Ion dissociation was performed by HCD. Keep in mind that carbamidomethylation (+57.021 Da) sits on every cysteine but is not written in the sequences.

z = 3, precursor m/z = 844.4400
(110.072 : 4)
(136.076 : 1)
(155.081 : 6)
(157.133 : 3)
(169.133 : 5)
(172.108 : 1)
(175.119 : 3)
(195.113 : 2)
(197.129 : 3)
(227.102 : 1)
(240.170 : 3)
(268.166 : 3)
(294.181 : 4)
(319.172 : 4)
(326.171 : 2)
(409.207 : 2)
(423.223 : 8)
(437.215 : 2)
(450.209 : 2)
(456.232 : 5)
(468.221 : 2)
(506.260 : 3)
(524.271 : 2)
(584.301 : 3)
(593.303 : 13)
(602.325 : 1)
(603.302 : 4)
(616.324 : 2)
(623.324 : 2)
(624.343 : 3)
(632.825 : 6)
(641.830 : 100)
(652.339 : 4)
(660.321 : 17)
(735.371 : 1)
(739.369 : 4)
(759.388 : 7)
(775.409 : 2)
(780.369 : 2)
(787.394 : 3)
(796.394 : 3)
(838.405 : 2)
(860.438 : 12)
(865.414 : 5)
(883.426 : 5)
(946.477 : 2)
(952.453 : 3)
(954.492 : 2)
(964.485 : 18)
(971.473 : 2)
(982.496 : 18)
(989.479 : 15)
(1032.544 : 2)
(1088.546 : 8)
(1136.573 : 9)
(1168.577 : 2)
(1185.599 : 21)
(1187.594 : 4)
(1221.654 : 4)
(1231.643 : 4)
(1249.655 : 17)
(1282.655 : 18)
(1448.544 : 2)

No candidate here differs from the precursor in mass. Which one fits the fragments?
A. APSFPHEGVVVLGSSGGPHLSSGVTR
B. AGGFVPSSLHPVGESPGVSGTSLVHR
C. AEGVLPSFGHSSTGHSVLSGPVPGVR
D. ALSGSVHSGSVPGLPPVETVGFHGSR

Option: D; peptide: ALSGSVHSGSVPGLPPVETVGFHGSR. Per candidate, the matched b and y ions number 1 for A, 1 for B, 1 for C and 21 for D.

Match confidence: 99%
Assignments:
110.07,imm H
155.08,internal PG
157.13,a2
169.13,internal VP-28
175.12,y1
195.11,internal PP
197.13,internal VP
268.17,internal PGL
294.18,internal PPV
319.17,y3
326.17,internal PVE
423.22,internal PPVE
456.23,y4
524.27,internal PPVET
584.30,y11-18(2+)
593.30,y11(2+)
603.30,y5
616.32,b14-18(2+)
624.34,a7
632.83,y12-18(2+)
641.83,y12(2+)
652.34,b7
660.32,y6
739.37,b8
759.39,y7
775.41,y15(2+)
796.39,b9
860.44,y8
865.41,b10-18
883.43,b10
964.49,b11-18
971.47,y9-18
982.50,b11
989.48,y9
1088.55,y10
1136.57,b13
1168.58,y11-17
1185.60,y11
1221.65,a14
1231.64,b14-18
1249.66,b14
1282.66,y12